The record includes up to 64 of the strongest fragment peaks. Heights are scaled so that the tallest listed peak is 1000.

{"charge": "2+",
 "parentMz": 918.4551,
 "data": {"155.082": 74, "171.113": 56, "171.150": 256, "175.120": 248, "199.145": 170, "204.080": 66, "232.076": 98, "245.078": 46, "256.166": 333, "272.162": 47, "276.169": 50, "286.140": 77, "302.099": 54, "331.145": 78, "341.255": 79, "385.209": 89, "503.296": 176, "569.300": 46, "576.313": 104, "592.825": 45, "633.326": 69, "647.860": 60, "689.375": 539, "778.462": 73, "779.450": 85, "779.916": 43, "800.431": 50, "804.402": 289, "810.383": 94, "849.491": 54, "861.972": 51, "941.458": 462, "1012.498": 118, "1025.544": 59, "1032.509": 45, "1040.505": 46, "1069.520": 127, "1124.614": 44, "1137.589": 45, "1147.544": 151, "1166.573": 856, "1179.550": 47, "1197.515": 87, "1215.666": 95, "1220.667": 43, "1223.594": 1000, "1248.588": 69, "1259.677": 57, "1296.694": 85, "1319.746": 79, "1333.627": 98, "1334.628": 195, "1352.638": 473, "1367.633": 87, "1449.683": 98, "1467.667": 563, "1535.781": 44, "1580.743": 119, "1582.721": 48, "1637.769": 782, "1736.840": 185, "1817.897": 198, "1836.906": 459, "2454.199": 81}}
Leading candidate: VVGLDEGPGAHDWGGLTR
Estimated probability: 99%
Modifications: none
Elemental formula: C80H122N24O26
Error: -0.3 ppm
Bond coverage: 15 of 17
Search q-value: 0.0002
Source protein: DUF6895 domain-containing protein (SRIMR7_36805, A0ABY3ZC97)
Organism: Streptomyces rimosus
Neutral mass: 1834.896 Da
Identified fragments: 155.08 internal-GP, 171.11 internal-GL, 171.15 a2, 175.12 y1, 199.15 b2, 245.08 internal-DE, 256.17 b3, 272.16 internal-GLT, 276.17 y2, 286.14 internal-GLD, 302.10 internal-DEG, 385.21 internal-VGLD, 503.30 y5, 689.38 y6, 804.40 y7, 810.38 y16-H2O 2+, 941.46 y8, 1012.50 y9, 1032.51 b11, 1069.52 y10, 1147.54 b12, 1166.57 y11, 1223.59 y12, 1333.63 b13, 1334.63 y13-H2O, 1352.64 y13, 1467.67 y14, 1580.74 y15, 1637.77 y16, 1736.84 y17

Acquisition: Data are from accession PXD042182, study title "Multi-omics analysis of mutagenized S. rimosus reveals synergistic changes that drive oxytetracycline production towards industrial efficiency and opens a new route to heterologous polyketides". Sampled organism(s): Streptomyces rimosus subsp. rimosus. Sample details: material: cells. Proteolysis: trypsin. The experiment used Q Exactive HF as its mass spectrometer. The software merged each recognised isotope cluster into one peak at charge 1.